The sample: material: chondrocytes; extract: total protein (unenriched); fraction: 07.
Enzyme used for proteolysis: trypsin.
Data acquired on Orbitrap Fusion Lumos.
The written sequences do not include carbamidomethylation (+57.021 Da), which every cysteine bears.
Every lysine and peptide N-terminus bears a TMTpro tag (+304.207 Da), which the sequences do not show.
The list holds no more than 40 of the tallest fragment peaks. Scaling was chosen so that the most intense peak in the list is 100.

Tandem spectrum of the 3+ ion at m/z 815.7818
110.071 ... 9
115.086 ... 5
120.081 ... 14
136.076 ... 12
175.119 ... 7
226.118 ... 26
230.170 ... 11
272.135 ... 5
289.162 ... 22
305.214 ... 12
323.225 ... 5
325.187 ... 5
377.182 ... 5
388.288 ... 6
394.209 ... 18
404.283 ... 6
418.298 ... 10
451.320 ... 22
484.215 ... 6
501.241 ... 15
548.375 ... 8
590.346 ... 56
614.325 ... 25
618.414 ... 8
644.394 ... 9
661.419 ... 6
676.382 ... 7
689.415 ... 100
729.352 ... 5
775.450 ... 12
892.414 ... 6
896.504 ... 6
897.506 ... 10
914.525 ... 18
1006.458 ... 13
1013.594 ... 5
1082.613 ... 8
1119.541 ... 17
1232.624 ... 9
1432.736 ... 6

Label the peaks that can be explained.
- y1, 175.119
- y2, 289.162
- y4, 501.241
- y5, 614.325
- y6, 729.352
- y7, 892.414
- y8, 1006.458
- y9, 1119.541
- y10, 1232.624
- y12, 1432.736
- b3, 590.346
- b4, 689.415
- b6, 914.525
- b7, 1013.594
- y2-NH3, 272.135
- y4-NH3, 484.215
- b6-NH3, 897.506
- b8-H2O, 1082.613
- a4, 661.419
- int. PQ, 226.118
- int. VPQ, 325.187
- imm. Y, 136.076
- cleaved tag, 305.214

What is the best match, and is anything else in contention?
1. GLDVPQVSLIINYDLPN[Deamidated]NR (highly likely, 95%)